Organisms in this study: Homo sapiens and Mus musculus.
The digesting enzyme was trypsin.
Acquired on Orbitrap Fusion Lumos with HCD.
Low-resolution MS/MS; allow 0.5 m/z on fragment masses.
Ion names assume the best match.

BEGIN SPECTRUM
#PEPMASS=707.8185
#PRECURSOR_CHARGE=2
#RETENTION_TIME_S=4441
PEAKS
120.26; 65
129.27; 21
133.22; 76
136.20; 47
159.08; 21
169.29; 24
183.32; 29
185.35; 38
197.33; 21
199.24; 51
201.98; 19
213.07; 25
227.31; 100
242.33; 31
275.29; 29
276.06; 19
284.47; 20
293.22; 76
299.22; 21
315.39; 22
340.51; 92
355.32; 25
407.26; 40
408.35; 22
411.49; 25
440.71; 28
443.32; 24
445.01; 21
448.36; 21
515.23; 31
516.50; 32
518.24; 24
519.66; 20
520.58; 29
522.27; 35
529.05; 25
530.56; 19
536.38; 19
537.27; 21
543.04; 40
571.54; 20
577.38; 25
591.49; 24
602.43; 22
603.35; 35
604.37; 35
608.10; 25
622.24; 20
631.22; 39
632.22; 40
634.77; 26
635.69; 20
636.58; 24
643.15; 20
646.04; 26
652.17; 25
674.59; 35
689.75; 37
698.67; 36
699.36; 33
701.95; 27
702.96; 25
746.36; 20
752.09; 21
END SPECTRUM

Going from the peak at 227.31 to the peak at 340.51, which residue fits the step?
The step is 113.20; leucine or isoleucine (L/I) has residue mass 113.08 and matches it.

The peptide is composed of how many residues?
Its length is 12 residues.

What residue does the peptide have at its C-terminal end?
Asparagine, N.

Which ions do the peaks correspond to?
y1 +N = 133.22; y2 +C[Carbamidomethyl] = 293.22; y3 +N = 407.26; b2 +LL = 227.31; b3 +L = 340.51; b4 +A = 411.49; y4-NH3 = 537.27; a2 = 199.24; parent-H2O^2+ = 698.67; immonium F = 120.26; immonium Y = 136.20

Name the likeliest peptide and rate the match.
LLLAGYDDFNC[Carbamidomethyl]N
Reliability: very strong
Other candidates: n/a

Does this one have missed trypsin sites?
No site was missed.

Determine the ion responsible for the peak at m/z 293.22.
The ion observed at m/z 293.22 is y2. It represents the last 2 residues (CN), charge 1+.

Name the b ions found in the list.
b2, b3 and b4.